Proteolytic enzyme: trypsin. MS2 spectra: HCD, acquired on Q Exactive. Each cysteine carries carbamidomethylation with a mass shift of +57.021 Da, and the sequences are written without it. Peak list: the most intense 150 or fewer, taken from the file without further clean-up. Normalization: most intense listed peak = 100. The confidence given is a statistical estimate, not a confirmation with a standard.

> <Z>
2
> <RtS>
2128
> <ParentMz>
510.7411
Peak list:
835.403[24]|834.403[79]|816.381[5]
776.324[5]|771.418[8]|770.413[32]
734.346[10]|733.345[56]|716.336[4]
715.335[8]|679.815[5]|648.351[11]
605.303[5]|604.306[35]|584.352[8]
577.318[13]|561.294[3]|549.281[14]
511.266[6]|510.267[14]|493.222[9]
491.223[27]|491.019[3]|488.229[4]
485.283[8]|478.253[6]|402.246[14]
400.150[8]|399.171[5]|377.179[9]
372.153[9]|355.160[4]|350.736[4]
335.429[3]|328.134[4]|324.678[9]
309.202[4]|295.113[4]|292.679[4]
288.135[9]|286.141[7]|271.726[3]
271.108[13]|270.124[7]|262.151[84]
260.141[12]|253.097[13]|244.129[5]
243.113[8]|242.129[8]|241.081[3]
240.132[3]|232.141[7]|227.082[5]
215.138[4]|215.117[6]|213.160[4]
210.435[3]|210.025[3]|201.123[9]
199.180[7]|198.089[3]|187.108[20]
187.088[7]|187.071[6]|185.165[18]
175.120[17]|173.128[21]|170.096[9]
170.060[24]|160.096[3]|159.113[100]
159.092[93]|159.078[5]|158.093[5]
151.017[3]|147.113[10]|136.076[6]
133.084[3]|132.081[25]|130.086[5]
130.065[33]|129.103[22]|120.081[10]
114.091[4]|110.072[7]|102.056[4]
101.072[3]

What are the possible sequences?
WTEINDSR
Probability: 0.99
Other contenders: -

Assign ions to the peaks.
E immonium 102.056, y1-NH3 158.093, W immonium 159.092, W immonium 13C 160.096, y1 175.120, a2 260.141, y2 262.151, b2-H2O 270.124, b2 288.135, y3 377.179, b3-H2O 399.171, y4 491.223, y5 604.306, y6-H2O 715.335, y6-H2O 13C 716.336, y6 733.345, y6 13C 734.346, y7-H2O 816.381, y7 834.403, y7 13C 835.403

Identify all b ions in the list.
b2.

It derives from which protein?
FAST kinase domain-containing protein 4 (Tbrg4, Q91YM4), residues 213 to 220.

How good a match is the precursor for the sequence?
That is an error of +0.4 ppm, since the calculated m/z is 510.7409.